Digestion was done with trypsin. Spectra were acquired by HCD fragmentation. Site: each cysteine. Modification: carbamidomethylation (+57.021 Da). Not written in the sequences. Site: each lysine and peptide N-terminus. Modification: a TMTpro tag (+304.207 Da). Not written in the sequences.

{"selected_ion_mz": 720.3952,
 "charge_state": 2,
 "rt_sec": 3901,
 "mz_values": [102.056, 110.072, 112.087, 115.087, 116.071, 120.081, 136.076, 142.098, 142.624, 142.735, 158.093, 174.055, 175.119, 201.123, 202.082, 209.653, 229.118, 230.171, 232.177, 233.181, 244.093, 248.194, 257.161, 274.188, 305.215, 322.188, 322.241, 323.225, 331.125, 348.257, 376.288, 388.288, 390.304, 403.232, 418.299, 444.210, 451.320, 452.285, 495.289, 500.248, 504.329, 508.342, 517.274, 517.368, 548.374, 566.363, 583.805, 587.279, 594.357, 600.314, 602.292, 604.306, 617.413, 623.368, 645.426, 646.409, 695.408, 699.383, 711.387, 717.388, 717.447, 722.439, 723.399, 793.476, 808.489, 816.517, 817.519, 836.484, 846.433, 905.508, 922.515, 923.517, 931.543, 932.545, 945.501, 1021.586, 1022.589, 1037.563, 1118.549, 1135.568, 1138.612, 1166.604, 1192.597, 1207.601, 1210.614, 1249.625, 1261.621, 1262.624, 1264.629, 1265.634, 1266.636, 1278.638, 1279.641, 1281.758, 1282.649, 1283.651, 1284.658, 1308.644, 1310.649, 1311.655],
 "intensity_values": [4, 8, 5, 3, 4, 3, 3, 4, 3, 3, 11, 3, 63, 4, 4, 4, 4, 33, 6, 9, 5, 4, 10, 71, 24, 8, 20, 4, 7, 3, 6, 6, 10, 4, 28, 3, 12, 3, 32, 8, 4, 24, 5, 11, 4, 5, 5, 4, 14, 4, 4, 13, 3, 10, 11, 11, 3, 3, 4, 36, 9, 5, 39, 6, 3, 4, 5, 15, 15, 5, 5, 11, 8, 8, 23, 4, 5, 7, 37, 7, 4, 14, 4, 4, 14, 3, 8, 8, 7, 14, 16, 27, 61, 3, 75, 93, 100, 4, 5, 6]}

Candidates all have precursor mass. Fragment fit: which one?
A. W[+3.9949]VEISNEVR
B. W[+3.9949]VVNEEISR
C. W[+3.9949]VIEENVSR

Answer: A

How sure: good, 90%
Fragment assignments:
102.056 imm E
112.087 imm R-NH3
158.093 y1-NH3
175.119 y1
257.161 y2-NH3
274.188 y2
305.215 cleaved tag
331.125 internal-SNE
403.232 y3
444.210 internal-EISN
495.289 b1
500.248 y4-NH3
517.274 y4
566.363 a2
587.279 y5-NH3
594.357 b2
604.306 y5
695.408 a3
699.383 y6-H2O
711.387 parent-H2O(2+)
717.388 y6
723.399 b3
808.489 a4
836.484 b4
846.433 y7
905.508 b5-H2O
923.517 b5
945.501 y8
1037.563 b6
1138.612 a7
1166.604 b7